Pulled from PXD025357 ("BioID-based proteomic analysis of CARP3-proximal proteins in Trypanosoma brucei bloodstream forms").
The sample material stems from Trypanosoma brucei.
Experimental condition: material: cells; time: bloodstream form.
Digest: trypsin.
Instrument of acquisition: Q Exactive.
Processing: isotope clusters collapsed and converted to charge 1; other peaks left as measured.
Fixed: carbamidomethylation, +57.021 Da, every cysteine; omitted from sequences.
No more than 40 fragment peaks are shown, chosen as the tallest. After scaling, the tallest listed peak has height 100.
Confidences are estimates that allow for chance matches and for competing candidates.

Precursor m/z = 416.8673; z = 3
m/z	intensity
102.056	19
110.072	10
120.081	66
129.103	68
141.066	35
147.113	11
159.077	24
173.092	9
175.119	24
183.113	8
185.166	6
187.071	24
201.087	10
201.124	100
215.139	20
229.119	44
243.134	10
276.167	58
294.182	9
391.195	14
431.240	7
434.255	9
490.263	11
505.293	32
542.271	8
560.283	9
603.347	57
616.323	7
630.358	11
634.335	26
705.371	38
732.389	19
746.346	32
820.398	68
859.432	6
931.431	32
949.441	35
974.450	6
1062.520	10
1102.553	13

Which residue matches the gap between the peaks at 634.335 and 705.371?
Here the gap is 71.036, a match for alanine (A) with its residue mass of 71.037.

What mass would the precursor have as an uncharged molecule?
Neutral mass = 3 × (m/z − 1.00728) = 1247.580 Da.

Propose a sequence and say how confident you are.
#1 ADLEDAEAMKR	very strong

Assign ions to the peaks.
102.056 is E immonium | 159.077 is a2 | 175.119 is y1 | 187.071 is b2 | 434.255 is y3 | 505.293 is y4 | 616.323 is y5-18 | 634.335 is y5 | 705.371 is y6 | 820.398 is y7 | 931.431 is y8-18 | 949.441 is y8 | 1062.520 is y9

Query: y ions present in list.
y1, y3, y4, y5, y6, y7, y8 and y9.

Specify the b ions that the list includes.
b2.

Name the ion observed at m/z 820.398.
m/z 820.398 is y7: the last 7 residues (DAEAMKR), charge 1+.